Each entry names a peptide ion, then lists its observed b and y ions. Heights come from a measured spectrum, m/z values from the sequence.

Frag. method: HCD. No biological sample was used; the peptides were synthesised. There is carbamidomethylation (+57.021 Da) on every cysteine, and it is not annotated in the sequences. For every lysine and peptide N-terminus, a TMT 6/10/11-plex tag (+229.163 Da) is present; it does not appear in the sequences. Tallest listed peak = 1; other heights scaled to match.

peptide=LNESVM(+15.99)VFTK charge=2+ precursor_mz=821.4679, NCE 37
343.254|0.55 [b1]
376.276|1.00 [y1]
457.297|0.34 [b2]
477.323|0.46 [y2]
485.286|0.08 [y6 2+]
586.340|0.54 [b3]
624.392|0.61 [y3]
673.372|0.62 [b4]
723.460|0.29 [y4]
772.440|0.49 [b5]
870.496|0.04 [y5]
919.476|0.11 [b6]
1018.544|0.05 [b7]
1056.596|0.04 [y7]
1165.612|0.04 [b8]
1266.660|0.03 [b9]

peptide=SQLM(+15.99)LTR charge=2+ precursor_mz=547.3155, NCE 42
175.119|1.00 [y1]
276.167|0.11 [y2]
317.202|0.22 [b1]
325.189|0.04 [y5 2+]
389.251|0.11 [y3]
445.261|0.81 [b2]
558.345|0.70 [b3]
705.380|0.11 [b4]

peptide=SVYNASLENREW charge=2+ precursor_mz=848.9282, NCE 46
205.097|0.09 [y1]
317.202|1.00 [b1]
416.271|0.64 [b2]
490.241|0.07 [y3]
579.334|0.46 [b3]
604.284|0.17 [y4]
693.377|0.65 [b4]
733.326|0.04 [y5]
764.414|0.31 [b5]
851.446|0.18 [b6]
933.442|0.06 [y7]

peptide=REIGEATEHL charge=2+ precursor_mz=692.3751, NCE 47
132.102|0.05 [y1]
269.161|1.00 [y2]
386.271|0.45 [b1]
407.735|0.53 [b5 2+]
443.253|0.17 [b6 2+]
493.777|0.12 [b7 2+]
515.314|0.17 [b2]
558.298|0.10 [b8 2+]
685.419|0.13 [b4]
814.462|0.49 [b5]
885.499|0.17 [b6]
986.547|0.09 [b7]
1115.589|0.09 [b8]

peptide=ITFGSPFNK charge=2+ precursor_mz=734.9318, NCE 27
343.254|0.03 [b1]
444.302|0.01 [b2]
734.440|0.19 [y4]
735.424|1.00 [b5]
1126.609|0.01 [y8]

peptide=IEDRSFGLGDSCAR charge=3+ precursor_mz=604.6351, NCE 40
175.119|0.50 [y1]
246.156|0.09 [y2]
247.113|0.01 [y4 2+]
343.254|0.19 [b1]
372.216|0.17 [b4 2+]
406.187|0.05 [y3]
415.732|0.04 [b5 2+]
472.297|0.23 [b2]
489.266|0.01 [b6 2+]
493.219|1.00 [y4]
517.777|0.13 [b7 2+]
574.319|0.09 [b8 2+]
587.324|0.36 [b3]
602.830|0.13 [b9 2+]
608.246|0.10 [y5]
613.291|0.34 [y11 2+]
660.343|0.76 [b10 2+]
665.267|0.58 [y6]
670.804|0.20 [y12 2+]
703.859|0.15 [b11 2+]
735.326|0.09 [y13 2+]
778.351|0.15 [y7]
783.875|0.10 [b12 2+]
819.393|0.17 [b13 2+]
835.373|0.43 [y8]
982.441|0.18 [y9]
1069.473|0.26 [y10]

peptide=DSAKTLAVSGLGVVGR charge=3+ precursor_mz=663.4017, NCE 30
175.119|0.33 [y1]
232.140|0.08 [y2]
331.209|0.06 [y3]
345.197|0.34 [b1]
430.277|0.05 [y4]
430.766|0.23 [b4 2+]
432.229|0.07 [b2]
481.290|0.31 [b5 2+]
487.299|0.14 [y5]
503.266|0.04 [b3]
537.832|0.86 [b6 2+]
573.350|1.00 [b7 2+]
600.383|0.07 [y6]
622.884|0.84 [b8 2+]
666.400|0.33 [b9 2+]
694.911|0.36 [b10 2+]
743.469|0.07 [y13 2+]
744.436|0.40 [y8]
751.453|0.23 [b11 2+]
778.988|0.08 [y14 2+]
779.964|0.50 [b12 2+]
822.504|0.27 [y15 2+]
829.498|0.25 [b13 2+]
843.505|0.18 [y9]
879.032|0.11 [b14 2+]
907.543|0.11 [b15 2+]
914.542|0.26 [y10]
1027.626|0.07 [y11]
1128.674|0.05 [y12]